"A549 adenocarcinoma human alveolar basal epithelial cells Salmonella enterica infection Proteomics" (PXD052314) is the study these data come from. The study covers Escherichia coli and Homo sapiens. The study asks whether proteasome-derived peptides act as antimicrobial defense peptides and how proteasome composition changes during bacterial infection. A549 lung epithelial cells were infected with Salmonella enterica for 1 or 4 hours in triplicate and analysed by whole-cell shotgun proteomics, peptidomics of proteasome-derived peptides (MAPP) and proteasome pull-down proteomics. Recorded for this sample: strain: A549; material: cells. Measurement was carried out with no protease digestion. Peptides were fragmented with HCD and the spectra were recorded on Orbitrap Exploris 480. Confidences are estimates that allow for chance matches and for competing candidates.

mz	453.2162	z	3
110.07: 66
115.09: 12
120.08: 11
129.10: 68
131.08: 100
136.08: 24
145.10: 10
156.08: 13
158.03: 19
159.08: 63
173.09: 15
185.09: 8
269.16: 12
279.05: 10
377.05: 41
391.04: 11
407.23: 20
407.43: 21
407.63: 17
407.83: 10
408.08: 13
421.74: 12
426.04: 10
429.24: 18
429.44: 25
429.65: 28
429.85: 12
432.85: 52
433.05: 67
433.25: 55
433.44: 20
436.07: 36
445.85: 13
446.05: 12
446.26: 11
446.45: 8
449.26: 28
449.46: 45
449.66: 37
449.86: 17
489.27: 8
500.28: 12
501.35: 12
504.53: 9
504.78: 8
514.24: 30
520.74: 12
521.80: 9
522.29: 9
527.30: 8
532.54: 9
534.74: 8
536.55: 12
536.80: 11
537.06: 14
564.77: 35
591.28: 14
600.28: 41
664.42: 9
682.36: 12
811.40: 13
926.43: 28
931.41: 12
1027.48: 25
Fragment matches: y2 +HL at 269.16; y5 +ERQ at 682.36; y6 +E at 811.40; y7 +D at 926.43; y8 +T at 1027.48; y8++ at 514.24; y9++ +T at 564.77; y10++ +A at 600.28; b2 +SA at 159.08; y10-H2O++ at 591.28; a2 at 131.08; imm. H at 110.07
Top hit: SAATTDEERQHL - near certain, 99%
Monoisotopic mass: 1356.6270 Da; Mass error: -0.1 ppm; Intensity explained: 31%; Cleavages seen: 7 of 11; Species: Homo sapiens; Neutral mass: 1356.627 Da